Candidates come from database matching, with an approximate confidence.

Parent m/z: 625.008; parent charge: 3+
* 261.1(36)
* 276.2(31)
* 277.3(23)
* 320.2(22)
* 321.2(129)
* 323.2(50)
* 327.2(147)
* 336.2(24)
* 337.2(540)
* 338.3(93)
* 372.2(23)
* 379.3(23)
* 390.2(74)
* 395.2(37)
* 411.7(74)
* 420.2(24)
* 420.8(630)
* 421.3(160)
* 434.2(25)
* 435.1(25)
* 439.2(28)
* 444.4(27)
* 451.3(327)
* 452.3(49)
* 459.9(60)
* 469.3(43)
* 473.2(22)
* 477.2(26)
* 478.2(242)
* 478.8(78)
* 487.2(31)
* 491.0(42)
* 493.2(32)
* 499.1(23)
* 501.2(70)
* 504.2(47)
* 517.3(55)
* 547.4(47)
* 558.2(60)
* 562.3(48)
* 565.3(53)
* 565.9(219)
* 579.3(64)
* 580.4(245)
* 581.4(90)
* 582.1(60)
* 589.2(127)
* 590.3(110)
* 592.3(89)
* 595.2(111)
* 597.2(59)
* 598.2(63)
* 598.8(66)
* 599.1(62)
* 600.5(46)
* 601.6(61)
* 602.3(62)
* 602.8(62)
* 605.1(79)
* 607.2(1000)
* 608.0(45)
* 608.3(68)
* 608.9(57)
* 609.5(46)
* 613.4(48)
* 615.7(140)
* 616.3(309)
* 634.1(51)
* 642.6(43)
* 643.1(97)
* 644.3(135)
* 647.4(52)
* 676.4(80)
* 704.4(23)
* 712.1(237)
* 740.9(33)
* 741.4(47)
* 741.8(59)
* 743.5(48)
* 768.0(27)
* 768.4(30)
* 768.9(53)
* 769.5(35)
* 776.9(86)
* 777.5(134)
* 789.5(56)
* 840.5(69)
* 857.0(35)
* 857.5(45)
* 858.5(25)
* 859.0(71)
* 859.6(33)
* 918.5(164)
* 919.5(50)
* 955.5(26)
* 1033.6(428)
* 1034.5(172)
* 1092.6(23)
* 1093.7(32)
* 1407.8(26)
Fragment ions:
mz,ion
451.3,y(1)+ +K[TMTpro]
580.4,y(2)+ +E
743.5,y(3)+ +Y
840.5,y(4)+ +P
420.8,y(4)++
955.5,y(5)+ +D
478.2,y(5)++
547.4,b(2)+ +[TMTpro]-EI
676.4,b(3)+ +E
789.5,b(4)+ +L
918.5,b(5)+ +E
1033.6,b(6)+ +D
565.9,b(7)++ +P
712.1,b(9)++ +YE
452.3,y(1)+ 13C
581.4,y(2)+ 13C
919.5,b(5)+ 13C
1034.5,b(6)+ 13C
Putative peptide: [TMTpro]-EIELEDPYEK[TMTpro] (0.99)
Explained intensity: 33%
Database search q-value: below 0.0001
Precursor neutral mass: 1872.002 Da
Order not shown by the fragments: E1-I2

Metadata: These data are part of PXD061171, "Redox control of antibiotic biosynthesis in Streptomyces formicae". organism=Streptomyces formicae. Experimental condition: material: whole-cell biomass; medium: SFM agar; time: 5 days growth. Protein cleavage by trypsin. Instrument used: Orbitrap Eclipse. Fragmentation used: CID. MS2 resolution: low (0.5 m/z tolerance).